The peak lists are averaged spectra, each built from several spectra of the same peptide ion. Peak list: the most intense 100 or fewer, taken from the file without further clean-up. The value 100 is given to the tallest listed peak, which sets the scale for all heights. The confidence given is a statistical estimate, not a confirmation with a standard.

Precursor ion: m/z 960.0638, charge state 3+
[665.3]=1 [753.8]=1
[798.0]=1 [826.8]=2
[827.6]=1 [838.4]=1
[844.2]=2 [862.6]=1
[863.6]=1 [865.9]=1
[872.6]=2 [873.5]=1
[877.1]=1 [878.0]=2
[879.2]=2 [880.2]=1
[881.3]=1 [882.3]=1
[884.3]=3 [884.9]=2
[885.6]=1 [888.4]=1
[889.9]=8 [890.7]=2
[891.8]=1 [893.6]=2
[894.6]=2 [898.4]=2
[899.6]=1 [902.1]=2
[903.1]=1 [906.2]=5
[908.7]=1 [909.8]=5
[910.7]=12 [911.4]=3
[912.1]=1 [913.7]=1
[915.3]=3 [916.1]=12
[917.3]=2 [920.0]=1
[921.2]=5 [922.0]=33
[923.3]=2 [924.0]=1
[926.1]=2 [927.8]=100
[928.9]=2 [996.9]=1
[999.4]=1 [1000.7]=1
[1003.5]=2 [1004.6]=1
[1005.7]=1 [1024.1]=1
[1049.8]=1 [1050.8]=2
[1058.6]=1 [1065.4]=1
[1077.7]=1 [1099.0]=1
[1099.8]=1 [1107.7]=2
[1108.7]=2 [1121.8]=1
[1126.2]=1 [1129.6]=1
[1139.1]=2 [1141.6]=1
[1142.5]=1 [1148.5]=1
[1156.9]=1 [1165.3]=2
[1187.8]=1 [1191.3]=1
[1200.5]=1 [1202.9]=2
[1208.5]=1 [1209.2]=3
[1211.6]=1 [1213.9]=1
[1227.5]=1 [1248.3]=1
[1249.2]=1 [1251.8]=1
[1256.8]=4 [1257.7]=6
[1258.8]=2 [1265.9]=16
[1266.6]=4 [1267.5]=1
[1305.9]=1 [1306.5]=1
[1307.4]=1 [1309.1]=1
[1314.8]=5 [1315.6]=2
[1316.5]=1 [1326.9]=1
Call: IHNSNVS[Phospho]EHEGGSSNMDMTHEKETK
How sure: 40%
Alternatives: IHNSNVSEHEGGS[Phospho]SNMDMTHEKETK (confidence 20%); IHNSNVSEHEGGSS[Phospho]NMDMTHEKETK (confidence 20%); IHNS[Phospho]NVSEHEGGSSNMDMTHEKETK (confidence 10%)
The fragments leave the site open.
Marked peaks, taking the likeliest candidate:
872.6 y7
873.5 y7 M+1
889.9 b17-H3PO4^2 or y24-H3PO4^3
927.8 parent-H3PO4^3
1257.7 y22^2
1265.9 y23-H3PO4^2
1314.8 y23^2

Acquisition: Source organism: Plasmodium falciparum. Fragmentation was done with CID. Fragment masses are of low resolution, good to about 0.5 m/z.